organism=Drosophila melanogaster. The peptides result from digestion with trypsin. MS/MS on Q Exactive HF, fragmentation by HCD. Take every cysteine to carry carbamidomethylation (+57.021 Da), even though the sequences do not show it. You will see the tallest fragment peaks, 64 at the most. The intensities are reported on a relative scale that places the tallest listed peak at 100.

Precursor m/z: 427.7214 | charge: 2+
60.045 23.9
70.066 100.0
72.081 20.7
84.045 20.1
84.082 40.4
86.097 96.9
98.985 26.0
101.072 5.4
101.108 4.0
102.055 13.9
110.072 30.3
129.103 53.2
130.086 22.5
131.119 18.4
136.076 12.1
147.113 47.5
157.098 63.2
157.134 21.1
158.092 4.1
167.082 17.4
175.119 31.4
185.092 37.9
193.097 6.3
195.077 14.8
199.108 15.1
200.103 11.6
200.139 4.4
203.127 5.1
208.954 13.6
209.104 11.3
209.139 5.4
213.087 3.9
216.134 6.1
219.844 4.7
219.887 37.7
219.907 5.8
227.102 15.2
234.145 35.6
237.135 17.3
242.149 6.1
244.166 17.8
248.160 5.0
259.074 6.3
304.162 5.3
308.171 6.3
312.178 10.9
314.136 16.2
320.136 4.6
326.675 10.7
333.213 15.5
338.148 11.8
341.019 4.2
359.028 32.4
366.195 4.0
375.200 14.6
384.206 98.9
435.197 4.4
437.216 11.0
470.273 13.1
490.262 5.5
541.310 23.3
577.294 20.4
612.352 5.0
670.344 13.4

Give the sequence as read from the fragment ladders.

At charge 2+, a precursor m/z of 427.7214 gives a neutral mass of 853.428 Da.

Start at 19.018 (water plus a proton) and follow the y series from the C-terminus:
y1 147.113: +128.095 = K
y2 234.145: +87.032 = S
y3 333.213: +99.068 = V
y4 470.273: +137.060 = H
y5 541.310: +71.037 = A
Final y -> MH+: 313.13 = residues not identified by this step

b ladder from the N-terminus, baseline proton = 1.007:
b2 185.092: +184.085 = a gap that fits P + S (order open)
b3 314.136: +129.044 = E

That gives [184.085]EAHVSK; these steps do not settle the rest.

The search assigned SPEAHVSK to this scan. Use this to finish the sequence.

184.085: SP, 184.085 by calculation
Calculated mass 853.429 Da; observed 853.428 Da.

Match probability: 99%
Assignments:
a1	60.05
immonium P	70.07
immonium V	72.08
immonium E-H2O	84.05
immonium K-NH3	84.08
immonium K	101.11
immonium E	102.06
immonium H	110.07
y1-H2O	129.10
y1-NH3	130.09
y1	147.11
a2	157.10
b2-H2O	167.08
b2	185.09
PE-CO internal	199.11
AH internal	209.10
HV-CO internal	209.14
y2-H2O	216.13
PE internal	227.10
y2	234.15
HV internal	237.14
AHV internal	308.17
b3	314.14
EAH-H2O internal	320.14
y6-H2O 2+	326.68
y3	333.21
EAH internal	338.15
y7-H2O 2+	375.20
y7 2+	384.21
PEAH internal	435.20
EAHV internal	437.22
y4	470.27
y5	541.31